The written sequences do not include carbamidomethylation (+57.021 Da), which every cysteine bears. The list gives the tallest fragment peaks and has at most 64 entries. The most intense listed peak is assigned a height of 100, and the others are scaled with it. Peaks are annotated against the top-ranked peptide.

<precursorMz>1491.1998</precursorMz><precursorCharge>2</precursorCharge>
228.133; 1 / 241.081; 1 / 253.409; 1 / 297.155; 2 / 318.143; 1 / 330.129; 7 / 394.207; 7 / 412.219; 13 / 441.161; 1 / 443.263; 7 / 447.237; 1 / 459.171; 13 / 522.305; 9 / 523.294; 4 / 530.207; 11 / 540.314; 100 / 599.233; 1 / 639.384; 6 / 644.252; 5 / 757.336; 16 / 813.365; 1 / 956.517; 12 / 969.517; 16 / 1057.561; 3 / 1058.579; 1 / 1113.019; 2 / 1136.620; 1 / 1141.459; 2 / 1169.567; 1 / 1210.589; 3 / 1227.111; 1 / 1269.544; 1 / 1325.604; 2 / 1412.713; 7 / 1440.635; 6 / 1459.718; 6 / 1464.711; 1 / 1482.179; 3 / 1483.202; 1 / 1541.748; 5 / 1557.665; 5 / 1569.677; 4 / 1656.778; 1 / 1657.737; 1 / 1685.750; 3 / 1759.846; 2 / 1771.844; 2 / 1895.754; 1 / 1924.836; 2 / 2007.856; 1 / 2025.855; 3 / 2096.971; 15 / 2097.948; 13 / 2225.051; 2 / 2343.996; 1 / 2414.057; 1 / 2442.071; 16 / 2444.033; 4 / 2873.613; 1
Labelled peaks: 540.314 -> y5; 757.336 -> b7; 2442.071 -> b22; 2096.971 -> y19; 459.171 -> b4; 956.517 -> y9; 530.207 -> b5; 443.263 -> y4; 330.129 -> b3; 1412.713 -> y13; 394.207 -> int(PPAQ); 639.384 -> y6; 1440.635 -> b13; 1541.748 -> y14; 644.252 -> b6; 1569.677 -> b14; 523.294 -> y5-NH3; 2025.855 -> b18; 1210.589 -> b11; 1057.561 -> y10; 1482.179 -> precursor-H2O++; 1113.019 -> y20++; 1325.604 -> b12; 1924.836 -> b17; 297.155 -> int(PAQ); 2225.051 -> y20; 1656.778 -> y15; 241.081 -> b2-H2O; 2007.856 -> b18-H2O; 318.143 -> int(PGY); 228.133 -> int(NL); 1169.567 -> y21++; 441.161 -> b4-H2O
Best hit: (ac)-SEAEANLKPLDDDEPEETPGYVPPAQK [very high]
Mods: acetylation on the N-terminus | Precursor mass error: +0.8 ppm | Matched intensity: 75% | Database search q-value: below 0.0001 | Species: Nematostella vectensis | Measured neutral mass: 2980.385 Da | Order not fixed by the main ion series: S1-A3, P9-D11, P15-E17, P19-Y21, P24-K27

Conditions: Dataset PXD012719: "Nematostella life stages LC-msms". The sample derives from Nematostella vectensis. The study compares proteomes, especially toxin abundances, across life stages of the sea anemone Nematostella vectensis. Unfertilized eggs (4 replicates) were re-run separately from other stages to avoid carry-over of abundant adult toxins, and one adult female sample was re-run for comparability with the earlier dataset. Proteolytic enzyme: trypsin. The fragmentation method was HCD, and the measurements were made on Q Exactive.